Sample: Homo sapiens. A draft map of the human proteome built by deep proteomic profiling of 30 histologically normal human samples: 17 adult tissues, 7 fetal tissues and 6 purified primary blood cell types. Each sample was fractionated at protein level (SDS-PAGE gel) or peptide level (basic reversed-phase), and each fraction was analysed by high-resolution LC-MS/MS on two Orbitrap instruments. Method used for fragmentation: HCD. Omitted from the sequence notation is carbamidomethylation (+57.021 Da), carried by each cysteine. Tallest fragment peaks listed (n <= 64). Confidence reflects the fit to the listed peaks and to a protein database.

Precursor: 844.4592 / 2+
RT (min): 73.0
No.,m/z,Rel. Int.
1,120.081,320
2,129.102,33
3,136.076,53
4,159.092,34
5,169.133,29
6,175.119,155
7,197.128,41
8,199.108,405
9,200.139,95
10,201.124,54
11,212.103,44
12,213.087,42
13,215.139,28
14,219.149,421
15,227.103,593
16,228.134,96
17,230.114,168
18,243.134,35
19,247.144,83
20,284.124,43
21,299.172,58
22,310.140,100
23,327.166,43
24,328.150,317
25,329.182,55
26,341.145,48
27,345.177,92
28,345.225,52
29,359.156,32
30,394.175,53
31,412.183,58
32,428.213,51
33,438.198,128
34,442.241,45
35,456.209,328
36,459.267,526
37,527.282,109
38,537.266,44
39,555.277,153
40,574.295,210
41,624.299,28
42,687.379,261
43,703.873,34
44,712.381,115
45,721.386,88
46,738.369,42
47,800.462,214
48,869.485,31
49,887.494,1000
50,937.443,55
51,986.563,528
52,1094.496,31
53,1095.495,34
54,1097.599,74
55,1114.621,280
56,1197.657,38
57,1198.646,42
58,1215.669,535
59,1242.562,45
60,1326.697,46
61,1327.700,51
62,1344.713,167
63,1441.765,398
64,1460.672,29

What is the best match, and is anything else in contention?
{"FVPETQVSLLDNGLR": "99%"}

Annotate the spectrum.
175.119  y1
345.225  y3
459.267  y4
687.379  y6
800.462  y7
887.494  y8
986.563  y9
1215.669  y11
1344.713  y12
1441.765  y13
721.386  y13++
247.144  b2
1114.621  b10
442.241  y4-NH3
869.485  y8-H2O
1197.657  y11-H2O
1198.646  y11-NH3
1326.697  y12-H2O
712.381  y13-H2O++
219.149  a2
169.133  VP-CO internal
197.128  VP internal
199.108  PE-CO internal
200.139  QV-CO internal
201.124  SL internal
212.103  TQ-H2O internal
227.103  PE internal
228.134  QV internal
230.114  TQ internal
310.140  PET-H2O internal
328.150  PET internal
329.182  TQV internal
341.145  ETQ-H2O internal
359.156  ETQ internal
456.209  PETQ internal
555.277  PETQV internal
120.081  imm F
1327.700  y12-H2O M+1

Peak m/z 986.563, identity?
At m/z 986.563 the ion is y9, which denotes the last 9 residues (VSLLDNGLR), charge 1+.

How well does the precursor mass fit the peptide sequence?
The error is +5.8 ppm, given a calculated m/z of 844.4543.

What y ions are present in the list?
y1, y3, y4, y6, y7, y8, y9, y11, y12 and y13.